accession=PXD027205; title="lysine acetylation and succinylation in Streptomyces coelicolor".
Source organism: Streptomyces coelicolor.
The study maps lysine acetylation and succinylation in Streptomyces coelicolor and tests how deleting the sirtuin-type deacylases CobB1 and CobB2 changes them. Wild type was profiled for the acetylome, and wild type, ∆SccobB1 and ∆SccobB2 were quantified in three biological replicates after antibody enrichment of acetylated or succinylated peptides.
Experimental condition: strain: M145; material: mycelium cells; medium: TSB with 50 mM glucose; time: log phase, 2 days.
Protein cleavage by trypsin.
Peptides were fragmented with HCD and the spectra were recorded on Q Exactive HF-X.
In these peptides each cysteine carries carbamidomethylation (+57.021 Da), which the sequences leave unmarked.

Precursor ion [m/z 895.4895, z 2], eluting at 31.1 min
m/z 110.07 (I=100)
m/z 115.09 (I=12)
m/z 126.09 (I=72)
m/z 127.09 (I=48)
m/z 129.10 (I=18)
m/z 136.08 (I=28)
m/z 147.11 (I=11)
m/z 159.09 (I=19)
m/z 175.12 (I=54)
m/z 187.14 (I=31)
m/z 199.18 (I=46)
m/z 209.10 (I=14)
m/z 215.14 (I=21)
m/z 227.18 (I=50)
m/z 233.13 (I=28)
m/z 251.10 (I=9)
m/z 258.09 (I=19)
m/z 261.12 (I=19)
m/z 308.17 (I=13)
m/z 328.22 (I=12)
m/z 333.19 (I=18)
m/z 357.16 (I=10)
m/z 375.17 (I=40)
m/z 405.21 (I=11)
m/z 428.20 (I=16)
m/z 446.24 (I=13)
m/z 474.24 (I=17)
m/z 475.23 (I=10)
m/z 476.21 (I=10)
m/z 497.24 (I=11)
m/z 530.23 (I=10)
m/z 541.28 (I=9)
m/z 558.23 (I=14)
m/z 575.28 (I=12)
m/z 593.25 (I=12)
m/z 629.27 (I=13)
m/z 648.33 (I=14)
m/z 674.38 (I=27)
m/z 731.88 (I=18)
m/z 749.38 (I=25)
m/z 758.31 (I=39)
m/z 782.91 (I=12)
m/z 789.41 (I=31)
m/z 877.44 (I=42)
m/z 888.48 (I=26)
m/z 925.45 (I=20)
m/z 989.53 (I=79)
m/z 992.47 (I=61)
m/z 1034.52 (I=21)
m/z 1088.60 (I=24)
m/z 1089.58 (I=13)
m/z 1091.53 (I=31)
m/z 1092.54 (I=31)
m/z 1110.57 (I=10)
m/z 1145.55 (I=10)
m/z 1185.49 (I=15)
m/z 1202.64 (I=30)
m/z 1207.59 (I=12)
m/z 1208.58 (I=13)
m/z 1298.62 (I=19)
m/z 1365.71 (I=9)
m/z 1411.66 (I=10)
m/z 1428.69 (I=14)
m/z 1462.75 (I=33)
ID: IITPYNVTVDK[Acetyl]VTER
ID confidence: 0.99
Mods: acetylation on K11; Formula: C80H132N20O26; Mass error: +1.3 ppm; Explained intensity: 41%; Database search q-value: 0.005; Protein match: Adenylosuccinate synthetase (purA, Q9X8P6); Protein positions: 104-118; Taxon: Streptomyces coelicolor; Neutral mass: 1788.964 Da; Termini: one end was not made by the enzyme
Annotation: 175.12 -> y1, 405.21 -> y3, 674.38 -> y5, 789.41 -> y6, 888.48 -> y7, 989.53 -> y8, 1088.60 -> y9, 1202.64 -> y10, 1365.71 -> y11, 1462.75 -> y12, 731.88 -> y12^2+, 227.18 -> b2, 328.22 -> b3, 199.18 -> a2, 375.17 -> int. PYN, 474.24 -> int. PYNV, 476.21 -> int. TPYN, 575.28 -> int. PYNVT, 126.09 -> K(ac)-NH3 immonium, 136.08 -> Y immonium